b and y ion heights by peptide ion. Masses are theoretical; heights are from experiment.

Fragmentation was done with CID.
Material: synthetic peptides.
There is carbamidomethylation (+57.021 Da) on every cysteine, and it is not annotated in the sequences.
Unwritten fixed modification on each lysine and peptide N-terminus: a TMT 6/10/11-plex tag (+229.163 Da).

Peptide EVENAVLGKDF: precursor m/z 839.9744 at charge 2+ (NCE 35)
1320.736|6 <y10>
1221.668|4 <y9>
1092.625|7 <y8>
1041.578|2 <b8>
984.556|8 <b7>
978.582|6 <y7>
907.545|5 <y6>
871.472|12 <b6>
808.477|100 <y5>
772.404|11 <b5>
757.435|55 <b10++>
701.367|9 <b4>
699.922|7 <b9++>
695.393|12 <y4>
638.371|2 <y3>
587.324|6 <b3>
489.795|3 <y7++>
458.281|4 <b2>
404.742|2 <y5++>
359.213|5 <b1>

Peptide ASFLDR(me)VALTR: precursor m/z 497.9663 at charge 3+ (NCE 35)
763.419|41 <b5>
729.473|1 <y6>
659.390|37 <b10++>
648.392|8 <b4>
608.866|24 <b9++>
596.346|6 <y10++>
559.356|20 <y5>
552.830|16 <y9++>
535.308|11 <b3>
516.806|2 <b7++>
479.296|11 <y8++>
467.271|12 <b6++>
460.288|19 <y4>
422.754|1 <y7++>
389.251|4 <y3>
388.239|2 <b2>
365.240|100 <y6++>
301.207|2 <b1>
276.167|2 <y2>
230.648|4 <y4++>
175.119|8 <y1>

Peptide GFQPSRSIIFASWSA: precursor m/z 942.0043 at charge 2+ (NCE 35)
1706.922|2 <b13>
1596.817|3 <y14>
1520.842|19 <b12>
1449.749|5 <y13>
1433.810|22 <b11>
1362.773|17 <b10>
1321.690|32 <y12>
1224.637|3 <y11>
1215.705|36 <b9>
1137.605|5 <y10>
1102.621|14 <b8>
989.537|5 <b7>
902.505|12 <b6>
897.480|81 <b14++>
894.472|10 <y8>
853.964|53 <b13++>
798.912|10 <y14++>
781.388|8 <y7>
760.925|100 <b12++>
746.403|20 <b5>
725.378|3 <y13++>
717.409|53 <b11++>
681.890|61 <b10++>
668.304|12 <y6>
661.349|3 <y12++>
659.371|3 <b4>
608.356|31 <b9++>
562.319|25 <b3>
551.814|12 <b8++>
521.235|2 <y5>
495.272|5 <b7++>
434.260|8 <b2>
363.166|2 <y3>
287.192|3 <b1>

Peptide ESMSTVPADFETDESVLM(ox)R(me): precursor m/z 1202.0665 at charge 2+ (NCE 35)
1957.888|2 <y17>
1954.879|2 <b16>
1826.848|6 <y16>
1768.778|8 <b14>
1739.816|5 <y15>
1639.736|32 <b13>
1638.768|11 <y14>
1539.700|94 <y13>
1524.709|3 <b12>
1442.647|3 <y12>
1423.661|12 <b11>
1371.610|5 <y11>
1294.619|4 <b10>
1256.583|44 <y10>
1147.550|71 <b9>
1109.514|5 <y9>
1032.523|6 <b8>
1022.964|3 <y18++>
980.472|6 <y8>
979.448|2 <y17++>
961.486|3 <b7>
913.927|2 <y16++>
879.424|6 <y7>
870.411|2 <y15++>
864.433|100 <b6>
819.888|2 <y14++>
770.353|2 <y13++>
765.365|48 <b5>
764.397|20 <y6>
721.827|6 <y12++>
664.317|13 <b4>
635.354|3 <y5>
577.285|12 <b3>
555.261|1 <y9++>
446.245|5 <b2>
359.213|6 <b1>

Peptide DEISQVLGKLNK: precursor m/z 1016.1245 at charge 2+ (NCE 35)
1687.052|14 <y11>
1655.973|29 <b11>
1558.009|21 <y10>
1541.930|18 <b10>
1444.925|44 <y9>
1428.846|42 <b9>
1357.893|15 <y8>
1229.835|26 <y7>
1130.766|70 <y6>
1071.588|7 <b8>
1017.682|4 <y5>
960.661|34 <y4>
901.483|93 <b6>
844.030|100 <y11++>
828.490|25 <b11++>
802.414|62 <b5>
779.508|30 <y10++>
771.469|22 <b10++>
722.966|25 <y9++>
714.927|20 <b9++>
679.450|6 <y8++>
674.356|16 <b4>
603.403|31 <y3>
587.324|29 <b3>
565.887|2 <y6++>
490.319|26 <y2>
474.240|37 <b2>
376.276|24 <y1>
345.197|14 <b1>

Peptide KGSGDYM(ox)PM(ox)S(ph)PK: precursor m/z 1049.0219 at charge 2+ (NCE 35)
1624.715|4 <b10>
1510.616|4 <y11>
1457.717|3 <b9>
1453.594|1 <y10>
1366.562|3 <y9>
1213.629|33 <b7>
1194.514|29 <y7>
1066.593|13 <b6>
1031.450|64 <y6>
903.530|95 <b5>
884.415|22 <y5>
861.388|15 <b11++>
812.861|4 <b10++>
788.503|5 <b4>
787.362|6 <y4>
755.811|2 <y11++>
731.482|4 <b3>
729.362|1 <b9++>
683.785|1 <y9++>
655.844|3 <b8++>
655.274|6 <y8++>
644.450|5 <b2>
640.327|3 <y3>
607.318|3 <b7++>
587.428|13 <b1>
473.328|100 <y2>
376.276|6 <y1>

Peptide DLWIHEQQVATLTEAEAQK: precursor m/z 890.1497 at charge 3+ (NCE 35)
1550.816|1 <b11>
1517.837|1 <y12>
1449.769|3 <b10>
1389.779|3 <y11>
1378.732|3 <b9>
1290.710|13 <y10>
1279.663|2 <b8>
1219.673|15 <y9>
1162.626|1 <y18++>
1151.605|4 <b7>
1147.087|68 <b18++>
1118.625|13 <y8>
1106.084|2 <y17++>
1083.057|87 <b17++>
1047.539|100 <b16++>
1023.546|9 <b6>
1005.541|61 <y7>
983.018|59 <b15++>
956.502|6 <y15++>
947.499|45 <b14++>
904.494|24 <y6>
894.503|3 <b5>
832.454|21 <b12++>
823.452|79 <y13++>
775.451|68 <y5>
759.422|2 <y12++>
757.445|19 <b4>
725.388|59 <b10++>
704.414|41 <y4>
689.869|68 <b9++>
645.859|4 <y10++>
644.361|5 <b3>
640.335|53 <b8++>
610.340|2 <y9++>
576.306|22 <b7++>
575.371|47 <y3>
512.277|5 <b6++>
504.334|39 <y2>
503.274|1 <y7++>
458.281|4 <b2>
447.755|3 <b5++>
376.276|32 <y1>
345.197|3 <b1>

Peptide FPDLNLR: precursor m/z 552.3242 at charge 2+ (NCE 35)
929.529|8 <b6>
816.445|13 <b5>
727.410|39 <y6>
702.402|6 <b4>
589.318|88 <b3>
515.330|100 <y4>
377.239|26 <b1>
288.203|1 <y2>
175.119|4 <y1>

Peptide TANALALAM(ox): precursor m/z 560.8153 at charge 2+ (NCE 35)
955.577|100 <b8>
884.540|100 <b7>
771.456|65 <b6>
700.419|22 <b5>
605.333|1 <y6>
587.335|3 <b4>
534.296|5 <y5>
516.298|2 <b3>
421.212|19 <y4>
350.174|35 <y3>
237.090|42 <y2>
166.053|15 <y1>

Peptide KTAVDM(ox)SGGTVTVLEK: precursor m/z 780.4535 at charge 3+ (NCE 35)
1366.745|5 <y11>
1219.710|2 <y10>
1132.677|2 <y9>
1075.656|3 <y8>
1018.635|2 <y7>
982.542|8 <b15++>
973.608|3 <b5>
917.587|14 <y6>
861.479|9 <b13++>
858.581|2 <b4>
818.518|25 <y5>
811.945|8 <b12++>
790.924|2 <y13++>
761.421|15 <b11++>
759.513|100 <b3>
717.471|11 <y4>
711.887|10 <b10++>
661.363|6 <b9++>
632.852|3 <b8++>
618.402|25 <y3>
604.341|3 <b7++>
587.428|1 <b1>
560.825|3 <b6++>
505.318|15 <y2>
487.308|35 <b5++>
429.794|3 <b4++>
380.260|2 <b3++>
376.276|9 <y1>
344.742|1 <b2++>

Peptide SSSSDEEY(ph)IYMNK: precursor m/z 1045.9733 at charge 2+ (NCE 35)
1774.744|5 <y12>
1715.671|8 <b12>
1687.712|6 <y11>
1601.628|16 <b11>
1600.680|7 <y10>
1513.648|8 <y9>
1470.588|14 <b10>
1398.621|3 <y8>
1307.524|22 <b9>
1269.579|6 <y7>
1194.440|18 <b8>
1140.536|18 <y6>
951.410|26 <b7>
897.507|21 <y5>
822.368|22 <b6>
784.422|48 <y4>
693.325|100 <b5>
621.359|29 <y3>
578.298|8 <b4>
491.266|15 <b3>
490.319|23 <y2>
404.234|8 <b2>
376.276|16 <y1>
317.202|6 <b1>

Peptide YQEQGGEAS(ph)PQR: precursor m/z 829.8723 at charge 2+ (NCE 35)
1484.626|11 <b11>
1356.567|2 <b10>
1266.511|2 <y11>
1259.514|4 <b9>
1138.453|3 <y10>
1092.516|20 <b8>
1021.479|54 <b7>
1009.410|5 <y9>
892.436|8 <b6>
881.351|8 <y8>
835.415|8 <b5>
778.393|31 <b4>
767.308|33 <y6>
650.335|44 <b3>
638.266|25 <y5>
633.759|7 <y11++>
569.730|6 <y10++>
567.229|8 <y4>
521.292|12 <b2>
505.209|5 <y9++>
441.179|8 <y8++>
412.669|4 <y7++>
400.230|100 <y3>
393.234|13 <b1>
384.158|2 <y6++>
303.178|2 <y2>